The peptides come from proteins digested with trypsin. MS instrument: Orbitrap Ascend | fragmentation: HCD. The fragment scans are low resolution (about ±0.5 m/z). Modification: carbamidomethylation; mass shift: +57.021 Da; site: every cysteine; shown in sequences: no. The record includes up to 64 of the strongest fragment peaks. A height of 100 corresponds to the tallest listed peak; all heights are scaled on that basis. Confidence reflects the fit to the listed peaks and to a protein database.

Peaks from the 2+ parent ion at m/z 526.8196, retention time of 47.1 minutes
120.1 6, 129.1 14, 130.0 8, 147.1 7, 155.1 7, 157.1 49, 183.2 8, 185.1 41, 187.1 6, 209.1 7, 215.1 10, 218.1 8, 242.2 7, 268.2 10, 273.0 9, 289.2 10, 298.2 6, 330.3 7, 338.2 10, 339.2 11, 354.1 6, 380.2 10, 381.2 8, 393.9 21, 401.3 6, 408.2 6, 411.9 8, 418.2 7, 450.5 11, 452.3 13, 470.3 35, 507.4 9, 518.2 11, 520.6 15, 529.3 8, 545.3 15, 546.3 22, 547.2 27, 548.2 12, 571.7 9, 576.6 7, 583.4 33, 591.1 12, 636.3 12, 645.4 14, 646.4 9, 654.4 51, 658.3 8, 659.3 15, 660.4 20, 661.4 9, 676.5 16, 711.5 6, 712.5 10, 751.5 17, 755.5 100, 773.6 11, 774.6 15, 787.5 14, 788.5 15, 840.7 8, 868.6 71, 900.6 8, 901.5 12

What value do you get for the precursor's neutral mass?
Computed: 1051.625 Da. Method: (m/z − 1.00728) × 2.

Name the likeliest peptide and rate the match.
AIITALGVER(+10.01) [0.99]

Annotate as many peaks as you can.
583.4: y(5)+, 654.4: y(6)+, 755.5: y(7)+, 298.2: b(3)+, 157.1: a(2)+, 711.5: a(8)+, 185.1: y(1)+ or b(2)+, 452.3: b(5)-H2O+ or y(4)-H2O+, 470.3: y(4)+ or b(5)+, 868.6: y(8)+ or b(9)+, 518.2: precursor-H2O++